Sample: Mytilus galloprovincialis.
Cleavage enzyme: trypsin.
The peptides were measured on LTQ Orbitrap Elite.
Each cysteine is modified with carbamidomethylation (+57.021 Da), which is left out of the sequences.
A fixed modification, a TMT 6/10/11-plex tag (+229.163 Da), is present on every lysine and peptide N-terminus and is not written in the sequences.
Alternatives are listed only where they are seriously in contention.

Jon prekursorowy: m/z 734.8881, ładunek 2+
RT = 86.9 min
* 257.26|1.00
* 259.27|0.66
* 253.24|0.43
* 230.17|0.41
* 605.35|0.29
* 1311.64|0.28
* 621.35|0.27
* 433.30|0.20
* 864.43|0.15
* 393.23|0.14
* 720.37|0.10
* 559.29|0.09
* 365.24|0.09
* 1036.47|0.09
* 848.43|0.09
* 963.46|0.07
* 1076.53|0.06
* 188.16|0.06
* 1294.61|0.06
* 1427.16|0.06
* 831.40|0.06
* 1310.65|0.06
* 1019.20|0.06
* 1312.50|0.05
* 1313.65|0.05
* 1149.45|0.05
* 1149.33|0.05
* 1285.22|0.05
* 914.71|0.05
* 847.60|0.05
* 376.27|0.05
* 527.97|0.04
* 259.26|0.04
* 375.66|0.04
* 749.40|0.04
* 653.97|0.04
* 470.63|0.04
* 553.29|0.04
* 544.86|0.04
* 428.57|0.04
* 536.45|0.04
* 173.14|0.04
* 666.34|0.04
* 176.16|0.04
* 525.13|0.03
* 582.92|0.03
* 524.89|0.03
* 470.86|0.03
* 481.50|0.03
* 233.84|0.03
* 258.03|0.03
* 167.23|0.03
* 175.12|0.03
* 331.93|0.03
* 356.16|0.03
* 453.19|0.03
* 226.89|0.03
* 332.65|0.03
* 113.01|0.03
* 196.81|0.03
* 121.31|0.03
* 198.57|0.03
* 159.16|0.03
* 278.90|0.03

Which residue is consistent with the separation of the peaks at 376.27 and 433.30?
Taking the difference yields 57.03, in agreement with glycine (G), residue mass 57.02.

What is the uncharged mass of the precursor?
The expression (m/z − 1.00728) × 2 evaluates to 1467.762 Da.

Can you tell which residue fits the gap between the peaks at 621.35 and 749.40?
The peaks are 128.05 apart, matching glutamine (Q) with residue mass 128.06.

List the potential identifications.
YLDQN[+0.9840]GDGK
Estimated confidence: confident
Other possibilities: nothing close

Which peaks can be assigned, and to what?
230.17 intact tag, 605.35 y(4), 621.35 b(3), 433.30 y(2), 864.43 b(5), 393.23 b(1), 720.37 y(5), 365.24 a(1), 1036.47 b(7), 848.43 y(6), 963.46 y(7), 1076.53 y(8), 831.40 y(6)-NH3, 376.27 y(1), 749.40 b(4)

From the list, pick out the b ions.
b1, b3, b4, b5 and b7.